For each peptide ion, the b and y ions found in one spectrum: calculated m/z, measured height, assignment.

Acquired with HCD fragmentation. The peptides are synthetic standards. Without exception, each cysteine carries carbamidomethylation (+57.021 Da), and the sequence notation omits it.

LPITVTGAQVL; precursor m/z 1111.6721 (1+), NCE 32
132.102=7 = y1
211.144=100 = b2
231.170=5 = y2
324.228=39 = b3
425.276=96 = b4
524.344=63 = b5
588.335=16 = y6
625.392=41 = b6
682.413=27 = b7
687.404=3 = y7
753.451=47 = b8
881.509=64 = b9
980.578=22 = b10
998.588=6 = y10

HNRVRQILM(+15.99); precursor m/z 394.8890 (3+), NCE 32
166.053=71 = y1
252.109=6 = b2
279.137=5 = y2
332.194=30 = b5++
396.223=100 = b6++
452.765=75 = b7++
509.307=27 = b8++
523.300=9 = y8++

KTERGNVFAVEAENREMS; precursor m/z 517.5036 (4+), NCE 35
106.050=63 = y1
237.090=4 = y2
393.217=17 = b7++
466.751=27 = b8++
502.270=100 = b9++
522.234=7 = y4
551.804=44 = b10++
610.975=8 = b16+++
616.325=28 = b11++
636.277=40 = y5
686.358=5 = b6
765.320=23 = y6
785.426=11 = b7
836.357=28 = y7
915.958=7 = b16++
932.495=7 = b8
965.399=5 = y8
1003.532=20 = b9

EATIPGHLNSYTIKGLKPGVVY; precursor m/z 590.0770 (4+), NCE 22
182.081=1 = y1
201.087=1 = b2
281.150=1 = y2
302.135=1 = b3
415.219=1 = b4
480.797=1 = y9++
534.292=1 = y5
537.340=1 = y10++
587.863=1 = y11++
597.005=2 = y16+++
616.012=2 = y17+++
648.363=100 = y18+++
662.387=1 = y6
669.395=1 = y12++
686.058=3 = y19+++
712.911=1 = y13++
719.740=4 = y20+++
743.419=1 = y21+++
769.932=1 = y14++
775.471=1 = y7
826.475=1 = y15++
832.493=1 = y8
895.004=1 = y16++
923.515=1 = y17++
960.588=1 = y9
972.041=1 = y18++

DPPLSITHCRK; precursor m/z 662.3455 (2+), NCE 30
147.113=2 = y1
213.087=6 = b2
310.140=5 = b3
556.306=19 = y9++
600.303=1 = y4
604.832=100 = y10++
701.351=6 = y5
814.435=4 = y6
901.467=11 = y7
1014.551=5 = y8
1111.604=18 = y9

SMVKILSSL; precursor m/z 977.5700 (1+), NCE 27
219.080=17 = b2
318.148=21 = b3
446.243=25 = b4
559.327=100 = b5
660.429=27 = y6
672.411=71 = b6
759.443=25 = b7
846.475=19 = b8

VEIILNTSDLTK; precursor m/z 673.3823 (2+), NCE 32
147.113=12 = y1
229.118=100 = b2
248.160=9 = y2
342.202=44 = b3
361.245=7 = y3
455.286=12 = b4
476.271=5 = y4
563.304=7 = y5
664.351=14 = y6
778.394=39 = y7
891.478=56 = y8
985.520=3 = b9
1004.562=30 = y9
1117.646=18 = y10
1246.689=3 = y11

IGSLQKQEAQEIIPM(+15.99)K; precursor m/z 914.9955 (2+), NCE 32
147.113=5 = y1
171.113=2 = b2
258.145=7 = b3
294.148=10 = y2
371.229=2 = b4
391.201=100 = y3
478.264=1 = b9++
499.287=5 = b5
504.285=7 = y4
542.293=2 = b10++
606.815=9 = b11++
617.369=1 = y5
627.382=5 = b6
663.357=2 = b12++
665.855=1 = y11++
729.885=1 = y12++
746.412=1 = y6
755.441=7 = b7
829.943=1 = y14++
858.453=1 = y15++
884.484=6 = b8
945.507=2 = y8
955.521=6 = b9
1074.550=2 = y9
1083.579=4 = b10
1202.609=2 = y10
1212.622=7 = b11
1325.706=9 = b12
1330.703=2 = y11
1438.790=13 = b13
1458.762=1 = y12

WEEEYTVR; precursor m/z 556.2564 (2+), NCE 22
175.119=8 = y1
274.187=7 = y2
316.129=57 = b2
375.235=18 = y3
398.695=1 = y6++
445.172=9 = b3
463.217=1 = y7++
538.298=28 = y4
574.214=5 = b4
667.341=23 = y5
737.278=1 = b5
796.384=100 = y6
838.325=1 = b6
925.426=28 = y7